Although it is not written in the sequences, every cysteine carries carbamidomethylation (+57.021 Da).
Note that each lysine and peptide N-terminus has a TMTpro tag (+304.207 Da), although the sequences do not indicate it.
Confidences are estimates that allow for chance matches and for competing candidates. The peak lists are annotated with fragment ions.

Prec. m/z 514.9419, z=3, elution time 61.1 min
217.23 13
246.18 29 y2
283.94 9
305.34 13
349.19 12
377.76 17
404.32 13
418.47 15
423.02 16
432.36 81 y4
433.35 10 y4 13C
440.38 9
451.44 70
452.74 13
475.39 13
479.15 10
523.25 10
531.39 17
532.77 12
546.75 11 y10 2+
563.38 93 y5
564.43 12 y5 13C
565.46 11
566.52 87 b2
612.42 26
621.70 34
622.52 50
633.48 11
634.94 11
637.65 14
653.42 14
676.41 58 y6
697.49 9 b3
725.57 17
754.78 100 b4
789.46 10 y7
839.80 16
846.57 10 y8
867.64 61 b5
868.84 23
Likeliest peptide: FNMGLLMGEAR
How sure: confident
Calculated mass: 1541.8019 Da
Matched intensity: 54%
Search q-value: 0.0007
From protein: Glutamine--tRNA ligase (Qars1, Q8BML9)
Protein positions: 144-154
Protein's organism: Mus musculus
Measured neutral mass: 1541.804 Da

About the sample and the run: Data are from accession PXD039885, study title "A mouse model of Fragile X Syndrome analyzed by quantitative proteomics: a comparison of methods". Organism: Mus musculus. Sample details: material: cerebellum; tmt mix: wild type and Fmr1 knockout. Enzyme: trypsin. Spectra were acquired by HCD fragmentation; the instrument was Orbitrap Eclipse. Fragment tolerance: 0.5 m/z.